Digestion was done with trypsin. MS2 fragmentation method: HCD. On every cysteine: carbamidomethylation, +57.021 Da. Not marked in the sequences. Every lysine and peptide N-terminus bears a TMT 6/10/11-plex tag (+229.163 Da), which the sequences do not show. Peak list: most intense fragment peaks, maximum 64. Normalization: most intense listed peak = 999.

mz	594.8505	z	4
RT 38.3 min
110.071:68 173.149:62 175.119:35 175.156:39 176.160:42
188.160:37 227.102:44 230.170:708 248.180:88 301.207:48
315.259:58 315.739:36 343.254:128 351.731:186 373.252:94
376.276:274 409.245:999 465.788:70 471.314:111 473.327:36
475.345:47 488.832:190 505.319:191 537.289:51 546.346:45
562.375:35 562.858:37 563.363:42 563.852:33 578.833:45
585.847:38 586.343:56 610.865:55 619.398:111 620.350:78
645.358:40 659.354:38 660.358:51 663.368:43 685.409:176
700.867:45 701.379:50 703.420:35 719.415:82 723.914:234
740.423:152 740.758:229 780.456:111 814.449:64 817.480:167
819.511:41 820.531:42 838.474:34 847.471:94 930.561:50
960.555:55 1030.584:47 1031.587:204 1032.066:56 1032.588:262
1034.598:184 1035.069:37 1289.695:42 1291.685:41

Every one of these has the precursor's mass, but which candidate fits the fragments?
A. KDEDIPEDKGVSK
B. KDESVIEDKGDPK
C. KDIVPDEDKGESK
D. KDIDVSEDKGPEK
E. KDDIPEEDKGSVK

The answer is E. Counting the matched b and y ions gives 9 for A, 3 for B, 3 for C, 6 for D and 16 for E.

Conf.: 0.99
What each peak is:
ion	m/z
intact tag	230.170
b2²⁺	351.731
y1	376.276
b3²⁺	409.245
b4²⁺	465.788
y2	475.345
y5²⁺	488.832
y6²⁺	546.346
y3	562.375
b6²⁺	578.833
y7²⁺	610.865
y4	619.398
int EDKG	659.354
b8²⁺	700.867
y9²⁺	723.914
y10²⁺	780.456
b3	817.480
b4	930.561